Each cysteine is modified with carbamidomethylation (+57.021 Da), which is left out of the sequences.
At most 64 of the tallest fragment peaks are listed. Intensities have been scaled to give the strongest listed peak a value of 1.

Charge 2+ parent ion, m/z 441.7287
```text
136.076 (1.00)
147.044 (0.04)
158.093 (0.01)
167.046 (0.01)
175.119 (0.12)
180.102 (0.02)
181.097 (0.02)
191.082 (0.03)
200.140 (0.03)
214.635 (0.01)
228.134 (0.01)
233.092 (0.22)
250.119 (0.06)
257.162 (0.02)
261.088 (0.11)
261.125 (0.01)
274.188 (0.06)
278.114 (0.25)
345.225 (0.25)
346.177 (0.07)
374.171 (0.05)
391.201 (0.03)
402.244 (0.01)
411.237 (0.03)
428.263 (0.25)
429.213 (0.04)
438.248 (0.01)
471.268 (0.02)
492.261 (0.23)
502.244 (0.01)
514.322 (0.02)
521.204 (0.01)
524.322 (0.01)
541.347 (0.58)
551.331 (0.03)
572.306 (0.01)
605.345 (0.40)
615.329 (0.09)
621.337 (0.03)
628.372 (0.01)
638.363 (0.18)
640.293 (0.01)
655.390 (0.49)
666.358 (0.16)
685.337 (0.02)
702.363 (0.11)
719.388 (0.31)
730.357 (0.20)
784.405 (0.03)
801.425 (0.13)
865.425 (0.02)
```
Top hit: YNLM[+15.9949]AVR (0.99)
Chemical formula: C38H63N11O11S
Precursor mass error: -0.1 ppm
Matched intensity: 75%
Bonds covered: 6 of 6
From protein: T-complex protein 1 subunit theta (LOC113498305, A0A7E5W0E1)
Position in protein: 308-314
Measured neutral mass: 881.443 Da
Ions assigned: immonium Y at 136.076; y(5)-64 at 541.347; y(6)-64 at 655.390; y(5) at 605.345; y(6) at 719.388; y(3) at 345.225; b(2) at 278.114; y(4)-64 at 428.263; y(4) at 492.261; y(1) at 175.119; b(2)-17 at 261.088; y(6)-17 at 702.363; a(2) at 250.119; y(2) at 274.188; b(3)-17 at 374.171; b(3) at 391.201; internal-NL-28 at 200.140; y(2)-17 at 257.162; internal-LM[+15.9949] at 261.125; y(1)-17 at 158.093; internal-NL at 228.134; b(4)-17 at 521.204

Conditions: Species in the dataset: Spodoptera frugiperda and Trichoplusia ni. Experimental condition: strain: High Five; material: cells; extract: tryptic peptides, high pH reversed-phase prefractionated; method: MaxQuant Andromeda peak list, HCD FTMS. Cleavage enzyme: trypsin. Peaks come from MaxQuant's processed lists, in which most multiply charged fragments are given as 1+.